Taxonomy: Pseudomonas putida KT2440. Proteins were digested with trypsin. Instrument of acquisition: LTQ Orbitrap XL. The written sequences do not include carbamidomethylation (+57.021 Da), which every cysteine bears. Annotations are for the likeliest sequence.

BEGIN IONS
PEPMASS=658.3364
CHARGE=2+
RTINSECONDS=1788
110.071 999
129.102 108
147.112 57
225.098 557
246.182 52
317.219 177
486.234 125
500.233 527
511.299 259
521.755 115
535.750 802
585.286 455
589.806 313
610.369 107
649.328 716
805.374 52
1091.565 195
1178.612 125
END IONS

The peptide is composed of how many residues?
Residue count: 12.

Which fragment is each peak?
- immonium H, 110.071
- y(1)-H2O, 129.102
- y(1), 147.112
- b(2), 225.098
- y(2), 246.182
- y(3), 317.219
- b(9)++, 500.233
- y(5), 511.299
- b(10)++, 535.750
- b(11)++, 585.286
- y(11)++, 589.806
- y(6), 610.369
- p-H2O++, 649.328
- b(7), 805.374
- y(10), 1091.565
- y(11), 1178.612

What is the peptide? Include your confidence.
HSCAHLVGHAVK
Reliability: 99%
Other candidates: none close